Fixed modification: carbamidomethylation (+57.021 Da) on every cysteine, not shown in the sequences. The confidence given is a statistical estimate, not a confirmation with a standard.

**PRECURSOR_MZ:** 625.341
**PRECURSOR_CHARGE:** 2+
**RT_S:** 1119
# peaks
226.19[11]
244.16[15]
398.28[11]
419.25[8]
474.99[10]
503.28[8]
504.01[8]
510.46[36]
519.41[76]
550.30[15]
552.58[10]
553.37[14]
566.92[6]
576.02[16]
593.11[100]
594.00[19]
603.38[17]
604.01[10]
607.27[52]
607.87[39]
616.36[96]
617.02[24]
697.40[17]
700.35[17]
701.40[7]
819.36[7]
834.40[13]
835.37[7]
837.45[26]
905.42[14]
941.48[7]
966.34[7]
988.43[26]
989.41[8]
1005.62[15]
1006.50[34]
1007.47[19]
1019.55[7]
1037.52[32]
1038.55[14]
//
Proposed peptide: VIAEHFHATPK [99%]
Monoisotopic mass: 1248.6615 Da
Bond coverage: 9 of 10
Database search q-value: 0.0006
Protein's organism: Trypanosoma brucei
Order not fixed by the main ion series: P10-K11
What each peak is: 226.19 y2-H2O, 244.16 y2, 398.28 y4-H2O, 419.25 y7^2, 474.99 y8-H2O^2, 504.01 b9^2, 510.46 y9-H2O^2, 519.41 y9^2, 550.30 b5, 553.37 y5, 566.92 y10-H2O^2, 576.02 y10^2, 616.36 parent-H2O^2, 697.40 b6, 700.35 y6, 701.40 y6 iso1, 819.36 y7-H2O, 834.40 b7, 835.37 b7 iso1, 837.45 y7, 905.42 b8, 966.34 y8, 988.43 b9-H2O, 989.41 b9-H2O iso1, 1006.50 b9, 1007.47 b9 iso1, 1019.55 y9-H2O, 1037.52 y9, 1038.55 y9 iso1

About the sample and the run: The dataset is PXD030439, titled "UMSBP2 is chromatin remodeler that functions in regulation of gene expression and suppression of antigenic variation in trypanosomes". This sample is of Trypanosoma brucei origin. Recorded for this sample: material: cell lysate; treatment: affinity pull-down with TbUMSBP2 bait; extract: high-salt eluate, SDS-PAGE gel band, tryptic digest. Digest: trypsin. Instrument: LTQ Orbitrap (fragmentation by CID). Fragment m/z values are accurate only to about 0.5.